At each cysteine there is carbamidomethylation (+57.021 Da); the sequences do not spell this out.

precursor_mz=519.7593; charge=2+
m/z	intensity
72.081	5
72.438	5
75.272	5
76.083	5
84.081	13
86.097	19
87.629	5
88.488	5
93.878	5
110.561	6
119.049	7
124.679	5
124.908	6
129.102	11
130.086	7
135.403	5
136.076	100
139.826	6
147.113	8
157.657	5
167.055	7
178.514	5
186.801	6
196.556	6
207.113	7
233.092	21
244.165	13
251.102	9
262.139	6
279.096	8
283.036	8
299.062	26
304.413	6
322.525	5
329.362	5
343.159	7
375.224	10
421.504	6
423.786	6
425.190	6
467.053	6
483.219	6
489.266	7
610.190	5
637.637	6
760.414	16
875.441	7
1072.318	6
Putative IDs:
1. YDGTINLDK	99%
Matched intensity: 49%; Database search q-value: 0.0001; Taxon: Sparus aurata
Peak assignments: Y immonium 136.076, L/I immonium 86.097, y7 760.414, K-NH3 immonium 84.081, y1-H2O 129.102, y3 375.224, a2 251.102, y1 147.113, b2 279.096, y8 875.441, y1-NH3 130.086, internal-NLD 343.159, y4 489.266, y2 262.139

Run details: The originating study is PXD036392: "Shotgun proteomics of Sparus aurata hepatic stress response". The analysed material came from Sparus aurata. Sample conditions: material: liver; trial: overcrowding; time: 54 days. The protein sample was treated with trypsin for digestion. Instrument for these spectra: Q Exactive.